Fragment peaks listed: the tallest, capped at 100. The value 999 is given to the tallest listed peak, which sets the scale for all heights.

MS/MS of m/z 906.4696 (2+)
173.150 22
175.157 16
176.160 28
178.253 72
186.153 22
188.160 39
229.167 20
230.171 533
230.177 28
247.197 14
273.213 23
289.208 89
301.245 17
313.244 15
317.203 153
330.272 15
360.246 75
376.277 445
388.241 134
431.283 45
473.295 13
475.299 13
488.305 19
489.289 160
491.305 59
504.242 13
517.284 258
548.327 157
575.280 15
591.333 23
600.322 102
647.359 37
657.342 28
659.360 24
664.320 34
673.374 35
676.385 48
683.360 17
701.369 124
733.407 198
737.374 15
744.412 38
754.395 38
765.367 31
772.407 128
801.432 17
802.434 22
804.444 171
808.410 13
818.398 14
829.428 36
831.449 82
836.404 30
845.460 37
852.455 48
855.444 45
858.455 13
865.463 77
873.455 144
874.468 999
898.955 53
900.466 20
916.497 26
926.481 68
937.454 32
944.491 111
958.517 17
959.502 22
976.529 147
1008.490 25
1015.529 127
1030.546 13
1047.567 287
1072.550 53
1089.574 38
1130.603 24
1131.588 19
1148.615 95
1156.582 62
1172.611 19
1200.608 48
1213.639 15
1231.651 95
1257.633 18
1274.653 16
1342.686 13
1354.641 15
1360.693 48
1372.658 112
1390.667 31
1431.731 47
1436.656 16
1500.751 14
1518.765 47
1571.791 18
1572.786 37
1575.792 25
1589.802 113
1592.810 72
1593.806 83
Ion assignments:
874.468 → p-CH4SO^2
230.171 → whole tag
376.277 → y1
1047.567 → y9
517.284 → b3
733.407 → y5
804.444 → y6
489.289 → a3
548.327 → y3
317.203 → b1
976.529 → y8
873.455 → b7-CH4SO
388.241 → b2
772.407 → b6-CH4SO
1015.529 → b9-CH4SO
701.369 → b5-CH4SO
1372.658 → b13-CH4SO
944.491 → b8-CH4SO
600.322 → b4-CH4SO
1148.615 → y10
1231.651 → y11-CH4SO
289.208 → a1
360.246 → a2
491.305 → y2
1072.550 → b10-CH4SO
1200.608 → b11-CH4SO
676.385 → y4
1360.693 → y12-CH4SO
1431.731 → y13-CH4SO
664.320 → b4
937.454 → b7
765.367 → b5
836.404 → b6
1008.490 → b8
1130.603 → y10-H2O
659.360 → y4-NH3
959.502 → y8-NH3
1131.588 → y10-NH3
1257.633 → b12-CH4SO
958.517 → y8-H2O
1436.656 → b13
737.374 → a5
818.398 → b6-H2O
473.295 → y2-H2O
858.455 → y7-NH3
1030.546 → y9-NH3
808.410 → a6
Interpretation: [+229.1629]-SAEM[+15.9949]TATAAGQGDK[+229.1629] (confidence 99%)
Monoisotopic mass: 1810.9137 Da; Precursor mass error: +6.1 ppm; Explained intensity: 75%; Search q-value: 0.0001; Protein match: Methyl-accepting chemotaxis sensory transducer (Dhaf_1373, B8G2B1); Species: Desulfitobacterium hafniense; Order not fixed by the main ion series: none

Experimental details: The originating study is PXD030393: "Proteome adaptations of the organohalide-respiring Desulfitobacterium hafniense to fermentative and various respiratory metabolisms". Sample organism: Desulfitobacterium hafniense DCB-2. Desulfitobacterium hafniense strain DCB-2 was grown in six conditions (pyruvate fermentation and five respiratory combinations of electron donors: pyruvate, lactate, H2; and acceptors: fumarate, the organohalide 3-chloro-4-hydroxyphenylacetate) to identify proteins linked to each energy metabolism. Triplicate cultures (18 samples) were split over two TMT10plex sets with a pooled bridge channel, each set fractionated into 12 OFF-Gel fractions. Experimental condition: strain: DCB-2; material: cells; extract: OFF-Gel peptide fraction; fraction: 01. Proteins were cut into peptides with trypsin. Which instrument and fragmentation? Orbitrap Fusion Lumos and HCD.